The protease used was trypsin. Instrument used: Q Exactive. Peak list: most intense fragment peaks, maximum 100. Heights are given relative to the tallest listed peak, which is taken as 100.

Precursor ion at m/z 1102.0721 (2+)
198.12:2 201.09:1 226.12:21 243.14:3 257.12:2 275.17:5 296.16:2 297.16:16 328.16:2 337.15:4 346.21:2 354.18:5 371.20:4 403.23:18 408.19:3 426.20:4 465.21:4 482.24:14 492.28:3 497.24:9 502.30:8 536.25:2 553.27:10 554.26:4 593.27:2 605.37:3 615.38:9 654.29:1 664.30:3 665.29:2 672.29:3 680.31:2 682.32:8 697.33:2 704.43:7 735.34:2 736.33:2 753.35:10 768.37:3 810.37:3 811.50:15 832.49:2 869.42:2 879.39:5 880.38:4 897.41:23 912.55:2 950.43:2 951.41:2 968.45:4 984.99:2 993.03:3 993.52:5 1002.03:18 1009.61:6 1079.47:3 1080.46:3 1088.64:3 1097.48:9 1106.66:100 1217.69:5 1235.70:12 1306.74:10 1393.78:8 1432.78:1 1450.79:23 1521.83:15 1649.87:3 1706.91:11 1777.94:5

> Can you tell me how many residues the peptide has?
24 residues.

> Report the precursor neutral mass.
The calculation (m/z − 1.00728) × 2 returns 2202.130 Da.

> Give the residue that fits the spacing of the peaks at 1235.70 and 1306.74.
With a residue mass of 71.04, alanine (A) matches the gap of 71.04.

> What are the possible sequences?
AEPQAGQAGSAEPPTPVLVGAGAK
Confidence in the match: very strong, 99%

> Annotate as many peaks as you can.
internal PQ-CO = 198.12, b2 = 201.09, internal PQ = 226.12, internal QAG = 257.12, y3 = 275.17, internal PPT = 296.16, internal PQA = 297.16, internal AGQA = 328.16, y4 = 346.21, internal PQAG = 354.18, y5 = 403.23, b4-H2O = 408.19, b4 = 426.20, internal PQAGQ = 482.24, internal PPTPV = 492.28, b5 = 497.24, y6 = 502.30, b6-H2O = 536.25, internal PQAGQA = 553.27, b6 = 554.26, internal PPTPVL = 605.37, y7 = 615.38, b7-H2O = 664.30, b7-NH3 = 665.29, b7 = 682.32, b8-H2O = 735.34, b8-NH3 = 736.33, b8 = 753.35, b9 = 810.37, y9 = 811.50, a10 = 869.42, b10-H2O = 879.39, b10-NH3 = 880.38, b10 = 897.41, y10 = 912.55, b11-H2O = 950.43, b11-NH3 = 951.41, b11 = 968.45, y22-H2O++ = 993.03, y22-NH3++ = 993.52, y22++ = 1002.03, y11 = 1009.61, b12-H2O = 1079.47, b12-NH3 = 1080.46, y12-H2O = 1088.64, b12 = 1097.48, y12 = 1106.66, y13-H2O = 1217.69, y13 = 1235.70, y14 = 1306.74, y15 = 1393.78, y16-H2O = 1432.78, y16 = 1450.79, y17 = 1521.83, y19 = 1706.91, y20 = 1777.94

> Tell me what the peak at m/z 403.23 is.
Peak at m/z 403.23, assigned y5: the last 5 residues (GAGAK), charge 1+.

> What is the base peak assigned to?
m/z 1106.66 corresponds to y12, i.e. the last 12 residues (PPTPVLVGAGAK), charge 1+.